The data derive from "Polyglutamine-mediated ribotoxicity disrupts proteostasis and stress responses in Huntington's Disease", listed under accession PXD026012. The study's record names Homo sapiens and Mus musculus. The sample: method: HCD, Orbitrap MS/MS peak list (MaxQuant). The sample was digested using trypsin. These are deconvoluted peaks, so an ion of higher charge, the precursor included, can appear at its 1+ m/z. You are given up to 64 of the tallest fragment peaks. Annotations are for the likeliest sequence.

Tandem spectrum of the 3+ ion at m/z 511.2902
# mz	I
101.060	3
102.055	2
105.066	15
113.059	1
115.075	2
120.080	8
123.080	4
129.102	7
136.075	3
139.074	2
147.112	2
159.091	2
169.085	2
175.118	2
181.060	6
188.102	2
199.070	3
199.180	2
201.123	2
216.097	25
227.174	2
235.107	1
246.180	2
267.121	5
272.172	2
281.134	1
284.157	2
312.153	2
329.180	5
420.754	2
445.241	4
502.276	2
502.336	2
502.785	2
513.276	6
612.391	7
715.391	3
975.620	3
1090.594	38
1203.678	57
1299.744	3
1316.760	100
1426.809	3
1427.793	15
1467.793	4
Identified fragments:
- immonium Y, 136.075
- y1, 175.118
- a2, 188.102
- b2-NH3, 199.070
- internal-LL-CO, 199.180
- internal-LS, 201.123
- b2, 216.097
- internal-LL, 227.174
- y2, 272.172
- b3-NH3, 312.153
- b3, 329.180
- y7^2, 420.754
- y5, 612.391
- y9, 1090.594
- y10, 1203.678
- y11-NH3, 1299.744
- y11, 1316.760
- y12-H2O, 1426.809
- y12-NH3, 1427.793
Ranking:
1. SQLLSYIDRLAPR [99%]
PTMs: none
Molecular formula: C68H114N20O20
Calculated mass: 1530.8518 Da
Error: -2.0 ppm
Bonds covered: 7 of 12
Order taken from the database: S1-Q2, S5-Y6, I7-D8, R9-A11